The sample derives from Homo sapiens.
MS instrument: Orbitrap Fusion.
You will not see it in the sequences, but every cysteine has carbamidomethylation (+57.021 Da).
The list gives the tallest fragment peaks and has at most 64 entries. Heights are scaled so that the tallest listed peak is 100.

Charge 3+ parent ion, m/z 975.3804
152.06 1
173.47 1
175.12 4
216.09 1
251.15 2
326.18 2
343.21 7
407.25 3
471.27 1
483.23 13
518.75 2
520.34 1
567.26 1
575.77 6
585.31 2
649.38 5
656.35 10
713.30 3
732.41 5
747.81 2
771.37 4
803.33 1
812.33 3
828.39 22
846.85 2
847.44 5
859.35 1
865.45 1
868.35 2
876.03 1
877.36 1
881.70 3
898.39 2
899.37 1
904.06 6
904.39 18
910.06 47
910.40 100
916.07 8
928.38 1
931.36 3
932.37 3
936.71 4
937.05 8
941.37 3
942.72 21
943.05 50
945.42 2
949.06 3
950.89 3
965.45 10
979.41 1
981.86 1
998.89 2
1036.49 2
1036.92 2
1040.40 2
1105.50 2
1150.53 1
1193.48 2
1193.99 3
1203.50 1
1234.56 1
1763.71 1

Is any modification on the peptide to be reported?
Yes. Reportable: phosphorylation on T6 and phosphorylation on S11.

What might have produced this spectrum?
1. LHRIET[+79.9663]DEEES[+79.9663]CDNAHGDANQPAR: high

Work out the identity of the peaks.
ion	m/z
precursor-H3PO4+++ iso1	943.05
y8+	828.39
precursor-H3PO4+++	942.72
y9++	483.23
y9+	965.45
y6+	656.35
y3+	343.21
y11++	575.77
b7-H3PO4+	847.44
b6-H3PO4+	732.41
b5+	649.38
y1+	175.12
y7+	771.37
y17-H3PO4++	941.37
b3+	407.25
y13++	713.30
y15-H3PO4++	812.33
y18-H3PO4++	998.89
y14-H3PO4++	747.81
y10++	518.75
y10+	1036.49
y5+	585.31
b2+	251.15
y3-NH3+	326.18
b7+	945.42
b4+	520.34
y11+	1150.53
b7-NH3+	928.38
y4+	471.27
b10-H3PO4+	1234.56
b9+	1203.50
y11-NH3++	567.26

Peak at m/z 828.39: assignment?
The ion at m/z 828.39 is y8+, corresponding to the last 8 residues (GDANQPAR), charge 1+.

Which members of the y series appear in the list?
y1, y3, y4, y5, y6, y7, y8, y9, y10, y11 and y13.